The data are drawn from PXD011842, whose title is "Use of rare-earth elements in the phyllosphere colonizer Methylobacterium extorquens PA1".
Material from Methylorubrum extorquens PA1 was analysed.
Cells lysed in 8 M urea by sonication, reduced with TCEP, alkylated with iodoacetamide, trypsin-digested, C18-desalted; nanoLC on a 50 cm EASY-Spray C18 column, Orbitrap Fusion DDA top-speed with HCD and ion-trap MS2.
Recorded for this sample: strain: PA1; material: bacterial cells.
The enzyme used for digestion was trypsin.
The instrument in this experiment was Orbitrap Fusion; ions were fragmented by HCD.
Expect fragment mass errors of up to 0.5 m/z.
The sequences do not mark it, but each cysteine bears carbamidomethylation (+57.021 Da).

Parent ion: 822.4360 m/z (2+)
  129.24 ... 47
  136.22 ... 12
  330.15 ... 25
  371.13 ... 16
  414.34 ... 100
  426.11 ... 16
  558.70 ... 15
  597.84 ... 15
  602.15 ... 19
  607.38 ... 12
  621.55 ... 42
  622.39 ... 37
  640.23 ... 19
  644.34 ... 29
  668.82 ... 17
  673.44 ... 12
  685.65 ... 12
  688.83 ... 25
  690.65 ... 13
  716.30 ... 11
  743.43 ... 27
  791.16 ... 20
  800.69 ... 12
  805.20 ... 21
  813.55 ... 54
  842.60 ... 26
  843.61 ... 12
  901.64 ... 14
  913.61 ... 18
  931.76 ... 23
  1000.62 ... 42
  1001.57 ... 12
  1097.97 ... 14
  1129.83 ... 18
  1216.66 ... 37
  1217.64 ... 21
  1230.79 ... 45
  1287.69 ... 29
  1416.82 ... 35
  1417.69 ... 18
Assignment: KVEASESAVTIDAPAR 0.99
Share of listed intensity explained: 54%
Bonds covered: 9 of 15
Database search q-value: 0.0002
Precursor neutral mass: 1642.857 Da
Explained peaks: 414.34 [y4], 644.34 [b6], 743.43 [y7], 813.55 [precursor-18^2], 842.60 [y8], 843.61 [y8 isotope], 901.64 [b9], 913.61 [y9], 1000.62 [y10], 1001.57 [y10 isotope], 1129.83 [y11], 1216.66 [y12], 1217.64 [y12 isotope], 1230.79 [b12], 1287.69 [y13], 1416.82 [y14], 1417.69 [y14 isotope]